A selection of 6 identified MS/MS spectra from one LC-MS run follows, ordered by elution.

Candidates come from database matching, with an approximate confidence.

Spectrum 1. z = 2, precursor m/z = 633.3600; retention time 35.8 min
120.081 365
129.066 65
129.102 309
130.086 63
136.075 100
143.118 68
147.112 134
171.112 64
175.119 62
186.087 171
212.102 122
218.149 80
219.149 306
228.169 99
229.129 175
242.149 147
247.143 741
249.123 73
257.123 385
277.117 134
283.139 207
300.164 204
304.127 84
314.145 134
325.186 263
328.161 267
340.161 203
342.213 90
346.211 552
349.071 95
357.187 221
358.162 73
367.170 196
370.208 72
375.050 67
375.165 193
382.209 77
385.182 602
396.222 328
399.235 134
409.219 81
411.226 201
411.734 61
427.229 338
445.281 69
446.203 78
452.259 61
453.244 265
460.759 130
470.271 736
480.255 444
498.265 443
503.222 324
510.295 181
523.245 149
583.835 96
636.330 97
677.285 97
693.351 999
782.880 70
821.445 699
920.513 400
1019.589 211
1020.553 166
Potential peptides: {"VFVVKGLSSSSR": "almost certain, 99%"}
Mods: none; Molecular formula: C56H96N16O17; Calculated mass: 1264.7139 Da; Bonds covered: 7 of 11; Precursor neutral mass: 1264.705 Da
Labelled peaks:
  120.081 imm(F)
  175.119 y1
  219.149 a2
  247.143 b2
  346.211 b3
  411.226 y8++
  445.281 b4
  460.759 y9++
  510.295 y10++
  523.245 y5
  636.330 y6
  693.351 y7
  821.445 y8
  920.513 y9
  1019.589 y10

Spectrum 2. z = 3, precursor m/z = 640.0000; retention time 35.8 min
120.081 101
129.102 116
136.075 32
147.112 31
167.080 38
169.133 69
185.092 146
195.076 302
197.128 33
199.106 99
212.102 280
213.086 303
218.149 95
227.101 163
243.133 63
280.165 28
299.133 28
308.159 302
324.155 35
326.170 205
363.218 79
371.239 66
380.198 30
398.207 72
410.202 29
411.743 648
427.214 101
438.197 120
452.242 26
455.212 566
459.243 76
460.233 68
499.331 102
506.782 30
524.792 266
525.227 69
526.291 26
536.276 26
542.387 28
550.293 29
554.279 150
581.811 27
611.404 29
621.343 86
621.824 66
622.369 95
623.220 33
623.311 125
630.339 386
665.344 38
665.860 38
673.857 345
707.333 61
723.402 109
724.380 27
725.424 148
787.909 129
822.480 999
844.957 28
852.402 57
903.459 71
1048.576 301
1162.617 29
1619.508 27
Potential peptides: {"(+42.01)-TSLEVSPNPEPPEKPVR": "almost certain, 99%"}
Mods: acetylation on the N-terminus; Molecular formula: C84H136N22O29; Calculated mass: 1916.9844 Da; Bonds covered: 9 of 16; Precursor neutral mass: 1916.978 Da
Labelled peaks:
  167.080 internal SP-H2O
  169.133 internal PV-CO
  185.092 internal SP
  197.128 internal PV
  199.106 internal PE-CO
  212.102 internal PN
  213.086 b2-H2O
  227.101 internal PE
  243.133 internal LE
  299.133 internal SPN
  324.155 internal PEP
  326.170 b3-H2O
  363.218 y6++
  371.239 y3
  411.743 y7++
  438.197 internal PNPE
  455.212 b4-H2O
  499.331 y4
  524.792 y9++
  554.279 b5-H2O
  581.811 y10++
  621.824 y11-NH3++
  630.339 y11++
  665.344 y12-NH3++
  673.857 y12++
  725.424 y6
  787.909 y14++
  822.480 y7
  852.402 b8-H2O
  1048.576 y9
  1162.617 y10

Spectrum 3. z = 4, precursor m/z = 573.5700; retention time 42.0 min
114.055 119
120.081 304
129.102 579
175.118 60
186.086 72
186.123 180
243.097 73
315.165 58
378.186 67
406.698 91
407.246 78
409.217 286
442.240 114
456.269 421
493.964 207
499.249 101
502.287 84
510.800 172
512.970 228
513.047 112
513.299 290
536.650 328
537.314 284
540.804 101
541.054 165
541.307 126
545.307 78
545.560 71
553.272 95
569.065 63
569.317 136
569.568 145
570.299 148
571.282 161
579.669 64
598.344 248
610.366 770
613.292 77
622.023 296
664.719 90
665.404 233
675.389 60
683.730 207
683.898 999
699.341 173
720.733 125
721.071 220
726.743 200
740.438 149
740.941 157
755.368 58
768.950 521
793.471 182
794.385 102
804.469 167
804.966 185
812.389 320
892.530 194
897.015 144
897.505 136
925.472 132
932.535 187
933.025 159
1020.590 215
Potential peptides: {"(+42.01)-AEGKAGGAAGLFAKQVQKKFSR": "almost certain, 99%"}
Mods: acetylation on the N-terminus; Molecular formula: C102H167N31O29; Calculated mass: 2290.2546 Da; Bonds covered: 18 of 21; Precursor neutral mass: 2290.251 Da
Labelled peaks:
  114.055 b1
  120.081 imm(F)
  175.118 y1
  186.086 internal AGG
  186.123 internal GK
  243.097 b2
  315.165 internal EGK
  378.186 b9++
  406.698 b10++
  407.246 y10+++
  409.217 y3
  456.269 y11+++
  493.964 y12+++
  499.249 b5
  502.287 y8-NH3++
  510.800 y8++
  512.970 y13+++
  513.047 y20++++
  536.650 y14+++
  537.314 y4
  545.307 y21++++
  545.560 y21++++ 13C
  569.065 precursor-H2O++++
  569.317 precursor-NH3++++
  569.568 precursor-NH3++++ 13C
  598.344 y17+++
  610.366 y10++
  613.292 b7
  622.023 y18+++
  664.719 y19+++
  665.404 y5
  675.389 y11-NH3++
  683.730 y20+++
  683.898 y11++
  726.743 y21+++
  740.438 y12++
  740.941 y12++ 13C
  755.368 b9
  768.950 y13++
  793.471 y6
  794.385 b10-H2O
  804.469 y14++
  804.966 y14++ 13C
  812.389 b10
  892.530 y7
  897.015 y17++
  925.472 b11
  932.535 y18++
  933.025 b19-H2O++
  1020.590 y8

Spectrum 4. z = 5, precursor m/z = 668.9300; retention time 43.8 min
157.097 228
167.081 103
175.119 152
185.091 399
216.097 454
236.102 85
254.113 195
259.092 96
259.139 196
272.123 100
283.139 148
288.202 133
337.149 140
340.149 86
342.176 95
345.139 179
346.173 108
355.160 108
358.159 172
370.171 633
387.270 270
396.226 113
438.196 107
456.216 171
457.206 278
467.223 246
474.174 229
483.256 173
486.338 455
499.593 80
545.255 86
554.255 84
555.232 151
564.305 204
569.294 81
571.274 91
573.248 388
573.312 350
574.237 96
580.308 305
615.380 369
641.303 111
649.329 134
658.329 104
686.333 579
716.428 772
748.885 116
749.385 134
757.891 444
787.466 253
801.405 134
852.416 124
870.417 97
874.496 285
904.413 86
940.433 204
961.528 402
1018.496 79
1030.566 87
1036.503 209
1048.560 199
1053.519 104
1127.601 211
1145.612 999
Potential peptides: {"SQEEVLPSSTTPSPGGALSPSGQPSSSATEVVLR isolated at M+1": "highly likely, 90%"}
Mods: none; Molecular formula: C140H231N39O55; Calculated mass: 3338.6478 Da; Bonds covered: 18 of 33; Precursor neutral mass: 3339.614 Da (M+1 peak)
Labelled peaks:
  157.097 internal PS-CO
  167.081 internal PS-H2O
  175.119 y1
  185.091 internal PS
  216.097 b2
  254.113 internal PSS-H2O
  259.092 internal EE
  272.123 internal PSS
  283.139 internal GQP
  288.202 y2
  340.149 internal EEV-H2O
  345.139 b3
  358.159 internal EEV
  370.171 internal PSGQ
  387.270 y3
  467.223 internal PSGQP
  483.256 internal PGGALS
  486.338 y4
  545.255 a5
  554.255 internal PSGQPS
  564.305 y11-H2O++
  571.274 internal PSSTTP
  573.248 b5
  573.312 y11++
  615.380 y5
  686.333 b6
  716.428 y6
  748.885 y15-H2O++
  749.385 y15-NH3++
  757.891 y15++
  787.466 y7
  801.405 y16++
  870.417 b8
  874.496 y8
  961.528 y9
  1048.560 y10
  1127.601 y11-H2O
  1145.612 y11

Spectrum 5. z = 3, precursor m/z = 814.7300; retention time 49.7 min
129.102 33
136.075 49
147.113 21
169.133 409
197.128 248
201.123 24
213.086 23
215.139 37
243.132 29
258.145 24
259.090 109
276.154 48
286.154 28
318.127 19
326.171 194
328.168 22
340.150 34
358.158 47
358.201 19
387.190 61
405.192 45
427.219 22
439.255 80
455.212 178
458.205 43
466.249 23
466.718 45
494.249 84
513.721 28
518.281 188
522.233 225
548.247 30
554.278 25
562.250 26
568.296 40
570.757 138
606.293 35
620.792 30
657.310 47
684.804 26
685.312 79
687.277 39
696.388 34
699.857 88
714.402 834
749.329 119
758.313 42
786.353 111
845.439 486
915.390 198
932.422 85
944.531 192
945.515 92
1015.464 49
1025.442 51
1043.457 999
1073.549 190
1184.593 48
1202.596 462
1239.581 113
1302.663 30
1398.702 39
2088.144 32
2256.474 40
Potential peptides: {"VWAHYEEQPVEEVMPVLEEK isolated at M+1": "highly likely, 90%"}
Mods: none; Molecular formula: C111H165N25O35S; Calculated mass: 2440.1621 Da; Bonds covered: 16 of 19; Precursor neutral mass: 2441.168 Da (M+1 peak)
Labelled peaks:
  129.102 y1-H2O
  136.075 imm(Y)
  147.113 y1
  169.133 internal PV-CO
  197.128 internal PV
  215.139 internal LE-CO
  243.132 internal LE
  258.145 y2-H2O
  259.090 internal EE
  276.154 y2
  286.154 b2
  326.171 internal PVE
  328.168 internal VMP
  340.150 internal VEE-H2O
  358.158 internal VEE
  387.190 y3-H2O
  405.192 y3
  439.255 internal PVLE
  455.212 internal PVEE
  458.205 b7++
  494.249 b4
  513.721 b8-NH3++
  518.281 y4
  522.233 b8++
  554.278 internal PVEEV
  562.250 b9-NH3++
  568.296 internal PVLEE
  570.757 b9++
  657.310 b5
  684.804 b11++
  696.388 y6-H2O
  699.857 y12++
  714.402 y6
  749.329 b12++
  786.353 b6
  845.439 y7
  915.390 b7
  1015.464 a8
  1025.442 b8-H2O
  1043.457 b8
  1073.549 y9
  1184.593 y10-H2O
  1202.596 y10
  1239.581 b10
  1398.702 y12

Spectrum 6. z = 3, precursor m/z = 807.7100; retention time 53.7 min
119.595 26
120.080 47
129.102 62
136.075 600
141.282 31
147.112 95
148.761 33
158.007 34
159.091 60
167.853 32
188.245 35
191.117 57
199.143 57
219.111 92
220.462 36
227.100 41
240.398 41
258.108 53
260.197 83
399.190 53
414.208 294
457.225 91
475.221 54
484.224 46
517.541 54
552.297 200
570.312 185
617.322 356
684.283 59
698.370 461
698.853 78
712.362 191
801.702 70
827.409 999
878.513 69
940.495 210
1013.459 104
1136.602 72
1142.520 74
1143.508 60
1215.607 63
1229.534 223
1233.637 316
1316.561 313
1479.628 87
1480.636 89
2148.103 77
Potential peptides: {"(+42.01)-VSETLQEIYSSEWDGHEELK": "highly likely, 90%"}
Mods: acetylation on the N-terminus; Molecular formula: C106H157N25O40; Calculated mass: 2420.1020 Da; Bonds covered: 8 of 19; Precursor neutral mass: 2420.108 Da
Labelled peaks:
  129.102 y1-H2O
  136.075 imm(Y)
  147.112 y1
  159.091 imm(W)
  260.197 y2
  712.362 y6
  801.702 precursor-H2O+++
  1013.459 y8
  1142.520 y9
  1229.534 y10
  1316.561 y11
  1479.628 y12
  1480.636 y12 13C

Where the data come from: Sampled organism(s): Homo sapiens. Digestion was done with trypsin. Ion dissociation was performed by HCD.